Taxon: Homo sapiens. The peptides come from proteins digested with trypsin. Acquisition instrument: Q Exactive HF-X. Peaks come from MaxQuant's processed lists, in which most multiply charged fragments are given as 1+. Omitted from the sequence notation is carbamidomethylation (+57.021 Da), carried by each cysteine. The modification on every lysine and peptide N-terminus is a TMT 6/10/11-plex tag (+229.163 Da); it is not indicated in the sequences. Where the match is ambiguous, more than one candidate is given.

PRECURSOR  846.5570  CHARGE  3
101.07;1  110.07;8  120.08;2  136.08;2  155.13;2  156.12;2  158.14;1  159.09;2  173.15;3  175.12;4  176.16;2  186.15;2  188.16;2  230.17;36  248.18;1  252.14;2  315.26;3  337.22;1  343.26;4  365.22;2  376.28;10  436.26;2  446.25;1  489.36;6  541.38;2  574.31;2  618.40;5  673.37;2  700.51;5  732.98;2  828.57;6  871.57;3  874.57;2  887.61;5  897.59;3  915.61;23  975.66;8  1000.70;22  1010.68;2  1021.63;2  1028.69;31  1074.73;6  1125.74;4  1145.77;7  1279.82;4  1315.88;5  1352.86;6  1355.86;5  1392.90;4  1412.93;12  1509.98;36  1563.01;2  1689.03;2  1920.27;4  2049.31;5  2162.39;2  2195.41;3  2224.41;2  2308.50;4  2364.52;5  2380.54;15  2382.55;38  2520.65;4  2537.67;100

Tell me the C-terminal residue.
That is lysine (K).

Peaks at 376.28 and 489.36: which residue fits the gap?
gap=113.08; residue=leucine or isoleucine (L/I); residue mass=113.08

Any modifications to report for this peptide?
No, none.

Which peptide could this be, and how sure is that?
LKQSLPPGLAVKELK - confident

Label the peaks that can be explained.
2537.67 p
230.17 whole tag
1509.98 y10
1028.69 b5
915.61 b4
1000.70 a5
1412.93 y9
376.28 y1
975.66 y4
1145.77 y6
1074.73 y5
489.36 y2
828.57 b3
887.61 a4
2049.31 b13
700.51 b2
618.40 y3
1315.88 y8
343.26 b1
1279.82 b8
1125.74 b6
1920.27 b12
1392.90 b9
2195.41 y14
315.26 a1
897.59 b4-18
436.26 internal PPGLA
1010.68 b5-18
252.14 internal PPG
2162.39 b14
365.22 internal LPPG
1563.01 b11
101.07 imm. Q

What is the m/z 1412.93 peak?
The signal at m/z 1412.93 corresponds to y9, namely the last 9 residues (PGLAVKELK), charge 1+.

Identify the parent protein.
Large ribosomal subunit protein eL38 (RPL38, P63173), residues 56 to 70.